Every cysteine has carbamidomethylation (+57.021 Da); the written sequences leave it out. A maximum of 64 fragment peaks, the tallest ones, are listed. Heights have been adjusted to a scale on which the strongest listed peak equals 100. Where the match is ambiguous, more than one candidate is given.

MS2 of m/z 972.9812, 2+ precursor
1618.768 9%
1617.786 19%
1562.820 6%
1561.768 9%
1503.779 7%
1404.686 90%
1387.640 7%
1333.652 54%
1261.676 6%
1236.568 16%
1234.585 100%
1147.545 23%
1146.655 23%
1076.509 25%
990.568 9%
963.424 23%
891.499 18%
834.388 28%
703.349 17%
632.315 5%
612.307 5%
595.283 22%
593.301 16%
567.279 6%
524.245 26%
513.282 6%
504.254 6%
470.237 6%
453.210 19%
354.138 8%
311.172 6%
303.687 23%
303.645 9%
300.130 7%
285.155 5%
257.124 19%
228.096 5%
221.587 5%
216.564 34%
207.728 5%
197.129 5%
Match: AANAGGVAVSALEMAQNSQR (99%)
Modifications: none | Formula: C78H133N27O29S | Calculated monoisotopic mass: 1943.9483 Da | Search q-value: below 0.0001 | From protein: Glutamate dehydrogenase (gdhA, A0AAX1K488) | Taxon: Streptococcus mutans | Observed mass: 1943.948 Da | Stretches of unproven order: A1-N3, N17-R20
Fragment ions:
| m/z | ion |
|---|---|
| 257.124 | b3 |
| 285.155 | internal AGGV |
| 300.130 | internal NAGG |
| 504.254 | y4 |
| 524.245 | b7-NH3 |
| 595.283 | b8-NH3 |
| 612.307 | b8 |
| 632.315 | y5 |
| 703.349 | y6 |
| 834.388 | y7 |
| 963.424 | y8 |
| 1076.509 | y9 |
| 1147.545 | y10 |
| 1234.585 | y11 |
| 1333.652 | y12 |
| 1387.640 | y13-NH3 |
| 1404.686 | y13 |
| 1503.779 | y14 |
| 1617.786 | y16 |

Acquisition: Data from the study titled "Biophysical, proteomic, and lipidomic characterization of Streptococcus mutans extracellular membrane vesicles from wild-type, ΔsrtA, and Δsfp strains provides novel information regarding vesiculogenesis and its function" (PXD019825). The sample was prepared from Streptococcus mutans serotype C. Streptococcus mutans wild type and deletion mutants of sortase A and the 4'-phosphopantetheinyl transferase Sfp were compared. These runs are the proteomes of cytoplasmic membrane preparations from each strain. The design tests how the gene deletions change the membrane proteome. Recorded for this sample: material: cytoplasmic membrane; medium: Terleckyj defined medium; genotype: wild type. Protein cleavage by trypsin. Instrument | Q Exactive HF.